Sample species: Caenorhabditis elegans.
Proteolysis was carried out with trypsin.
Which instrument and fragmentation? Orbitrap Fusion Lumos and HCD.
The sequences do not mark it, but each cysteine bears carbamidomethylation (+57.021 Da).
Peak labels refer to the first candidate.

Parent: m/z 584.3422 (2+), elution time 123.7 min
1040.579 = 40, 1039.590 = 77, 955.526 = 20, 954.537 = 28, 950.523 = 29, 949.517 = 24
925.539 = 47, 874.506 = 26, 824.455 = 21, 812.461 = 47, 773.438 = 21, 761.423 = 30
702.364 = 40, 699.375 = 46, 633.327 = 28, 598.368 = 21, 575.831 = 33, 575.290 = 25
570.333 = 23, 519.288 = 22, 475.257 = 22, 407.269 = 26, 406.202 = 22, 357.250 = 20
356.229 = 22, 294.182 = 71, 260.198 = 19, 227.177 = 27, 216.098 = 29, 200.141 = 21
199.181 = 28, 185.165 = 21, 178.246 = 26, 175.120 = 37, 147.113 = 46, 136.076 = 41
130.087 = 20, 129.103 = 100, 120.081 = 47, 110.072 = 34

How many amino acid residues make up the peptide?
Peptide length = 9 residues.

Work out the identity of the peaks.
147.113 y1 | 294.182 y2 | 407.269 y3 | 570.333 y4 | 699.375 y5 | 812.461 y6 | 925.539 y7 | 1039.590 y8 | 356.229 b3 | 598.368 b5 | 761.423 b6 | 874.506 b7 | 129.103 y1-H2O | 130.087 y1-NH3 | 575.831 parent-NH3++ | 199.181 int. LI-CO | 227.177 int. LI | 406.202 int. IEY | 519.288 int. LIEY | 120.081 imm(F) | 136.076 imm(Y)

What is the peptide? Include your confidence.
KNLIEYIFK (confident)

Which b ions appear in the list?
b3, b5, b6 and b7.

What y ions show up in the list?
y1, y2, y3, y4, y5, y6, y7 and y8.